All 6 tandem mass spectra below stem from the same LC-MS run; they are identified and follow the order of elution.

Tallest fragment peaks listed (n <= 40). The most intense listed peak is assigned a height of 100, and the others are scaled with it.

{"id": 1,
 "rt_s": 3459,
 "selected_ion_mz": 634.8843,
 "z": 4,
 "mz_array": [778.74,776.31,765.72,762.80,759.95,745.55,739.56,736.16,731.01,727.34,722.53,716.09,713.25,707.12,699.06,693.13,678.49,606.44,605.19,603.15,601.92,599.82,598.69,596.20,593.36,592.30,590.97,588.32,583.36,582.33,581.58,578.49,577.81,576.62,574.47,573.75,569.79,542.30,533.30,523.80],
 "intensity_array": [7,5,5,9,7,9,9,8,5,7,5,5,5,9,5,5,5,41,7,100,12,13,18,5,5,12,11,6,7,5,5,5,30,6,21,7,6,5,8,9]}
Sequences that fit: {"DASNSRRLIVVSNRLPITIKRK": "90%"}
Mass error: -0.2 ppm; Cleavages seen: 4 of 21; Order taken from the database: D1-I9, S12-N13, L15-K22
Matched peaks: b14 3+ (523.80), b11 2+ (606.44), b13 2+ (707.12), y13 2+ (762.80)

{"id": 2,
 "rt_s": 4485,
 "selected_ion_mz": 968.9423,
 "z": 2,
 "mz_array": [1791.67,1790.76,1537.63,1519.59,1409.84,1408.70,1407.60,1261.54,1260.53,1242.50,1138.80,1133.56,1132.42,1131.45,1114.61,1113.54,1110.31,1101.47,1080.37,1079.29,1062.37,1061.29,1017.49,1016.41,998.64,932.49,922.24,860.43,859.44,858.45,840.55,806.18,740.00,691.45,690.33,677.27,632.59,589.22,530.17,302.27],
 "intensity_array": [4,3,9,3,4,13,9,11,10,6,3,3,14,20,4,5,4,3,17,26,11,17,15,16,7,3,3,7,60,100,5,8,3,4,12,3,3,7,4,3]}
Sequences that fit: {"DDAVEFEDGTPATTAQAAK": "99%"}
Mass error: +0.1 ppm; Cleavages seen: 8 of 18; Order taken from the database: D1-E5, G9-T10, P11-A12, T14-A18
Matched peaks: b5 (530.17), y6 (589.22), b6 (677.27), y7 (690.33), y7 iso1 (691.45), b7 (806.18), y9 (858.45), y9 iso1 (859.44), y11 (1016.41), b10-H2O (1061.29), b10-H2O iso1 (1062.37), b10 (1079.29), b10 iso1 (1080.37), y12-H2O (1113.54), y12-H2O iso1 (1114.61), y12 (1131.45), y12 iso1 (1132.42), y13-H2O (1242.50), y13 (1260.53), y14 (1407.60), y15-NH3 (1519.59), b18 (1790.76), b18 iso1 (1791.67)

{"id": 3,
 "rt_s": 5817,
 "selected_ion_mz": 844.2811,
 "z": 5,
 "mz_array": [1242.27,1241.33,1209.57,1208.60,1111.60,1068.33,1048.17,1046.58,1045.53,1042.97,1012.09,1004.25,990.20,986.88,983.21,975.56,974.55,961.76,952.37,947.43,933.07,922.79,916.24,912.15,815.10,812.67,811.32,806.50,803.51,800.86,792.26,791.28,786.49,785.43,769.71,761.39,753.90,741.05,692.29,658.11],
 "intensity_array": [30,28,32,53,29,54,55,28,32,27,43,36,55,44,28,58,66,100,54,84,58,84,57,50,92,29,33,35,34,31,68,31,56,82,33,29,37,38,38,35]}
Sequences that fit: {"DTAERVLPYYKSTIVPHILKGEKVLIAAHGNSLRALIM": "90%"}
Mass error: +3.1 ppm; Cleavages seen: 8 of 37; Order taken from the database: D1-L7, P8-Y9, K11-V15, P16-I18, L19-A28, G30-N31, S32-M38
Matched peaks: b7 (785.43), y7 (803.51), y9 (974.55), y28 3+ (1004.25), b18 2+ (1042.97), b9 (1045.53), y10 (1111.60), b10 (1208.60), b10 iso1 (1209.57), y23 2+ (1241.33)

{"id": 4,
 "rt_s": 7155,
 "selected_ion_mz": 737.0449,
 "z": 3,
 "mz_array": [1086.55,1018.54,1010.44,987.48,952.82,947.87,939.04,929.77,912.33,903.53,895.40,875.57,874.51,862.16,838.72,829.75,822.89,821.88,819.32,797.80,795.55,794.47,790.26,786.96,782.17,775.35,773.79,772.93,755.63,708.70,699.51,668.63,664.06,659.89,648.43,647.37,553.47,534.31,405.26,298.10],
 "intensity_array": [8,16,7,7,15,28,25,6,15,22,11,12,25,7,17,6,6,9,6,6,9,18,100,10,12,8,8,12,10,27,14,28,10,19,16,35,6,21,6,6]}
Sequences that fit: {"DSIAYKPVPDLDTFIEVMR": "99%"}
Mass error: -0.4 ppm; Cleavages seen: 12 of 18; Order taken from the database: D1-I3, Y5-P7, P9-D10, M18-R19
Matched peaks: b3-H2O (298.10), y3 (405.26), y4 (534.31), y9-H2O 2+ (553.47), y5 (647.37), y5 iso1 (648.43), y11 2+ (668.63), b13-H2O 2+ (699.51), b13 2+ (708.70), b14-H2O 2+ (772.93), b7 (775.35), b14 2+ (782.17), y6 (794.47), y6 iso1 (795.55), b15 2+ (838.72), b8 (874.51), b8 iso1 (875.57), y7 (895.40), y15 2+ (912.33), y16 2+ (947.87), b17 2+ (952.82), y8 (1010.44), b10 (1086.55)

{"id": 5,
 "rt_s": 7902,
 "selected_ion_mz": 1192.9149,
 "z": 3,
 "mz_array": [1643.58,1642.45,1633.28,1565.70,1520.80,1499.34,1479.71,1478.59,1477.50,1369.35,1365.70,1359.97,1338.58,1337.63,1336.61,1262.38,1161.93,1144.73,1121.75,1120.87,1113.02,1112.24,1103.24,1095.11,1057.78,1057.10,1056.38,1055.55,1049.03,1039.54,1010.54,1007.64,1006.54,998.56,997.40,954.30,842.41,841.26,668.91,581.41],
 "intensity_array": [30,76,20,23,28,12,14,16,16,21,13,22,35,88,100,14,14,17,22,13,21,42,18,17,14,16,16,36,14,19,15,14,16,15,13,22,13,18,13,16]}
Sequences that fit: {"DSTSFSFTHPSGLLSATQFTQPALTLMEKSAFE": "90%"}
Mass error: +2.8 ppm; Cleavages seen: 10 of 32; Order taken from the database: D1-H9, P10-L14, S15-F19, P22-L24, M27-E28, K29-A31, F32-E33
Matched peaks: y5 (581.41), y12 2+ (668.91), y7 (841.26), y8 (954.30), b19-H2O 2+ (997.40), b19 2+ (1006.54), b9 (1010.54), y9 (1055.55), y9 iso1 (1056.38), b20 2+ (1057.10), b31 3+ (1095.11), b21-H2O 2+ (1112.24), b21 2+ (1120.87), y12 (1336.61), y12 iso1 (1337.63), b14 (1477.50), b14 iso1 (1478.59), y14 (1565.70)

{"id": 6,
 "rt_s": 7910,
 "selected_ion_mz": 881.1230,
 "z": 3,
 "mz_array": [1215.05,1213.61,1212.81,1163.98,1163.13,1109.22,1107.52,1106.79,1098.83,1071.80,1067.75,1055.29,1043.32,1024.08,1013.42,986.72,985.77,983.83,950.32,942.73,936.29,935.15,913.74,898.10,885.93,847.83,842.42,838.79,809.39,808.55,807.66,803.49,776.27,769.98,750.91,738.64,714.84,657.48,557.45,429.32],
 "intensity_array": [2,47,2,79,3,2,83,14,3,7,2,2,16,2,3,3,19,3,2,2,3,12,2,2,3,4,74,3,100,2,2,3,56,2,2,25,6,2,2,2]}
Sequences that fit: {"DSPGHVDFSSEVTAALRVTDGALVVV": "90%"}
Mass error: +2.9 ppm; Cleavages seen: 9 of 25; Order taken from the database: D1-A14, A15-V18
Matched peaks: y4 (429.32), y6 (557.45), b22 3+ (738.64), b23 3+ (776.27), b24 3+ (809.39), b25 3+ (842.42), b18 2+ (935.15), b19 2+ (985.77), b20 2+ (1043.32), b21 2+ (1071.80), b22 2+ (1107.52), b23 2+ (1163.98), y12 (1212.81)

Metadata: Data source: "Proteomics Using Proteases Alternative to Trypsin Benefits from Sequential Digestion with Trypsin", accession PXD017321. Biological source: Schizosaccharomyces pombe OY26. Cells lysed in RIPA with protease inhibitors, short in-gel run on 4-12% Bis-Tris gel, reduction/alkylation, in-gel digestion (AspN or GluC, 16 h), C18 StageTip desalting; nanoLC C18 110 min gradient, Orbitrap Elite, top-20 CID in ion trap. Sample conditions: strain: oy26; material: whole cell lysate; extract: in-gel digest with AspN. For digestion, Asp-N was used. These are CID spectra acquired on LTQ Orbitrap Elite. Expect fragment mass errors of up to 0.5 m/z.